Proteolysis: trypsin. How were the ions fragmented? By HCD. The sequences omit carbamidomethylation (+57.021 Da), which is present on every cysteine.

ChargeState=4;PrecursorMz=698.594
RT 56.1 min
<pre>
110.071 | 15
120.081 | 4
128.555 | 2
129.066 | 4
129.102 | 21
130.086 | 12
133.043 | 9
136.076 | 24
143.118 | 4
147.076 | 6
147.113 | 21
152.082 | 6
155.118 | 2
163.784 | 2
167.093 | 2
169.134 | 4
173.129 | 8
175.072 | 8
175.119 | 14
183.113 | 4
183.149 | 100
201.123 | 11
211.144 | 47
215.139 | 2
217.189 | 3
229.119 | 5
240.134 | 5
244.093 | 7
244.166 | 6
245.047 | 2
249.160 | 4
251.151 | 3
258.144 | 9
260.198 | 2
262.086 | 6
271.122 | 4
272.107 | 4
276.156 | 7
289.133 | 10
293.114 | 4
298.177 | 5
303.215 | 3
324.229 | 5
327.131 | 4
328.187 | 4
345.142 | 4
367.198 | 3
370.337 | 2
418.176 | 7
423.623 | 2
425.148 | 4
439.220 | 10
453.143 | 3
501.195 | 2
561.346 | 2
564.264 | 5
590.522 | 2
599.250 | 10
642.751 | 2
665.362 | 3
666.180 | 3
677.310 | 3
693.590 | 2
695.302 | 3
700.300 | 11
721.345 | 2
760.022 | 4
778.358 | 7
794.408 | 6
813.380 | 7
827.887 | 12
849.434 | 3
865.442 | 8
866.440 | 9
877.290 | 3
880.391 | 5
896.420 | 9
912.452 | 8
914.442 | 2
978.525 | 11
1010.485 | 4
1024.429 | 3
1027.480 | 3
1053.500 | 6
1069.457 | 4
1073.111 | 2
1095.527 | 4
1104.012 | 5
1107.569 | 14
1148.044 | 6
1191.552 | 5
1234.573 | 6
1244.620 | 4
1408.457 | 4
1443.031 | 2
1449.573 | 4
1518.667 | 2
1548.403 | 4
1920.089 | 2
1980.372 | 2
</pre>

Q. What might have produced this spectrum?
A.
1. LPISSSTSNLHVDREQDVITCYEK (99%)

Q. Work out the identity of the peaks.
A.
m/z 183.15: a2
m/z 211.14: b2
m/z 136.08: imm(Y)
m/z 147.11: y1
m/z 129.10: y1-H2O
m/z 110.07: imm(H)
m/z 130.09: y1-NH3
m/z 827.89: y13++
m/z 700.30: y5
m/z 201.12: internal-IS
m/z 439.22: y3
m/z 599.25: y4
m/z 896.42: y14++
m/z 133.04: imm(C(cam))
m/z 258.14: y2-H2O
m/z 912.45: y7
m/z 173.13: internal-IS-CO
m/z 175.07: internal-SS
m/z 813.38: y6
m/z 244.09: internal-QD
m/z 276.16: y2
m/z 778.36: y12++
m/z 1053.50: y17++
m/z 1234.57: y21++
m/z 262.09: internal-TC
m/z 147.08: internal-SS-CO
m/z 298.18: internal-PIS
m/z 324.23: b3
m/z 328.19: internal-DVI
m/z 183.11: internal-IS-H2O
m/z 425.15: internal-TCY
m/z 293.11: internal-YE
m/z 251.15: internal-LH
m/z 453.14: internal-CYE
m/z 1027.48: y8
m/z 215.14: internal-IT

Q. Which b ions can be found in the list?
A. b2 and b3.